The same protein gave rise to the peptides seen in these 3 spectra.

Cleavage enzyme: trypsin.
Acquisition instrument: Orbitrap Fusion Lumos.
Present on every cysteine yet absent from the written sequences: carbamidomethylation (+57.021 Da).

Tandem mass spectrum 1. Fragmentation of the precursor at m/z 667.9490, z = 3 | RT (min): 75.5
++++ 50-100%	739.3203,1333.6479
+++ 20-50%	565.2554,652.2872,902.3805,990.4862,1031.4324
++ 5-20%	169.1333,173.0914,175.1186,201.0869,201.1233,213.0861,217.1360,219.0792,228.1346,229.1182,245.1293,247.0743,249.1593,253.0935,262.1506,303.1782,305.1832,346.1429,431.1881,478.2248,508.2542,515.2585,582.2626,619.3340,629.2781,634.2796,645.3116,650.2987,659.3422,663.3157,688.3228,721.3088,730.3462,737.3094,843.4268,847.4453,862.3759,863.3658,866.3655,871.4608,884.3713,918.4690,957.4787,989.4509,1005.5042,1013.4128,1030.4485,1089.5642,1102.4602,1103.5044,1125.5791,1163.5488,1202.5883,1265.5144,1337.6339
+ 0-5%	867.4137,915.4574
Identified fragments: 175.1186: y1 +R; 262.1506: y2 +S; 478.2248: y4 +SE; 565.2554: y5 +S; 652.2872: y6 +S; 739.3203: y7 +S; 902.3805: y8 +Y; 1031.4324: y9 +E; 1102.4602: y10 +A; 1265.5144: y11 +Y; 245.1293: b2 +LM; 737.3094: b6; 634.2796: y6-H2O; 721.3088: y7-H2O; 884.3713: y8-H2O; 1013.4128: y9-H2O; 217.1360: a2; 173.0914: internal-AE-CO; 201.0869: internal-AE
Top candidate: LMFANCYAEYSSSSESR
Confidence in the match: 99%
Close rivals: none

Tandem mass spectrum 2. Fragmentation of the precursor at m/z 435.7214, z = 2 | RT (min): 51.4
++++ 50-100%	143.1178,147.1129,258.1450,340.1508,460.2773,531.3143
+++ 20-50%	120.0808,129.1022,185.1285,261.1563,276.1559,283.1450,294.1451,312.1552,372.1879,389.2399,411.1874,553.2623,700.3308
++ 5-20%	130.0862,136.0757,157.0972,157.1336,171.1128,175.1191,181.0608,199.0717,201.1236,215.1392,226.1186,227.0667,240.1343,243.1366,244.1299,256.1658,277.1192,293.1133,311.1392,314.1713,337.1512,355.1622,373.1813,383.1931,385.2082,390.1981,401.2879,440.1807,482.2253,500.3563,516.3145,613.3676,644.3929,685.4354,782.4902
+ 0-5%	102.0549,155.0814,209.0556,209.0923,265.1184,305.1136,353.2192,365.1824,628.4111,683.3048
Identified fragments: 147.1129: y1 +K; 261.1563: y2 +N; 390.1981: y3 +E; 553.2623: y4 +Y; 700.3308: y5 +F; 171.1128: b2 +GI; 129.1022: y1-H2O; 130.0862: y1-NH3; 244.1299: y2-NH3; 372.1879: y3-H2O; 683.3048: y5-NH3; 143.1178: a2; 440.1807: internal-FYE; 102.0549: E immonium; 120.0808: F immonium; 136.0757: Y immonium
Top candidate: GIFYENK
Confidence in the match: 99%
Close rivals: none
Probably co-isolated: SPGQVLLR [z=2] - 175.1191: y1; 401.2879: y3; 500.3563: y4; 628.4111: y5; 685.4354: y6; 782.4902: y7

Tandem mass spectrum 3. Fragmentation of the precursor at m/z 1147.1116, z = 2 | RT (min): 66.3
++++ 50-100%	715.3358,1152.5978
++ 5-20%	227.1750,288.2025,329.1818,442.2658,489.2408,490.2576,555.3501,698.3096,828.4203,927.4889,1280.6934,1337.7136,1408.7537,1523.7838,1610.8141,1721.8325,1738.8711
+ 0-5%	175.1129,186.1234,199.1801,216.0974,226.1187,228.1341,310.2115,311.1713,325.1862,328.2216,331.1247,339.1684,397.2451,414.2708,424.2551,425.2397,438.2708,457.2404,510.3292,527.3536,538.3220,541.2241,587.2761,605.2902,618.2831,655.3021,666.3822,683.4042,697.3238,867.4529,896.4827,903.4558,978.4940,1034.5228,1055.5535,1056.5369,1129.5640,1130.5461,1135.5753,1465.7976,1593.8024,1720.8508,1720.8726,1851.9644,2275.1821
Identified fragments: 489.2408: y4; 618.2831: y5 +E; 715.3358: y6 +P; 828.4203: y7 +I; 927.4889: y8 +V; 1055.5535: y9 +Q; 1152.5978: y10 +P; 1280.6934: y11 +K; 1337.7136: y12 +G; 1408.7537: y13 +A; 1523.7838: y14 +D; 1610.8141: y15 +S; 1738.8711: y16 +Q; 1851.9644: y17 +L; 227.1750: b2 +LL; 328.2216: b3 +T; 442.2658: b4 +N; 555.3501: b5 +L; 683.4042: b6 +Q; 1465.7976: b14; 697.3238: y6-H2O; 698.3096: y6-NH3; 1135.5753: y10-NH3; 1720.8508: y16-H2O; 1721.8325: y16-NH3; 310.2115: b3-H2O; 424.2551: b4-H2O; 425.2397: b4-NH3; 538.3220: b5-NH3; 666.3822: b6-NH3; 867.4529: b8-H2O; 199.1801: a2; 414.2708: a4; 527.3536: a5; 186.1234: internal-GK; 216.0974: internal-TN; 226.1187: internal-PQ; 228.1341: internal-NL; 311.1713: internal-LTN-H2O; 325.1862: internal-PQV; 329.1818: internal-LTN; 331.1247: internal-QSD; 438.2708: internal-PQVI; 457.2404: internal-TNLQ; 541.2241: internal-PEGQE
Top candidate: LLTNLQSDAGKPQVIPEGQER
Confidence in the match: 99%
Close rivals: none

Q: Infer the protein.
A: Uncharacterized protein (g.24524, A0A1B6FXI1, Cuerna arida).

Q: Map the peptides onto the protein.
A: GIFYENK (171-177), LMFANCYAEYSSSSESR (202-218), LLTNLQSDAGKPQVIPEGQER (641-661).

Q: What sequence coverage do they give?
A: Out of 710 residues, 45; that is 6%.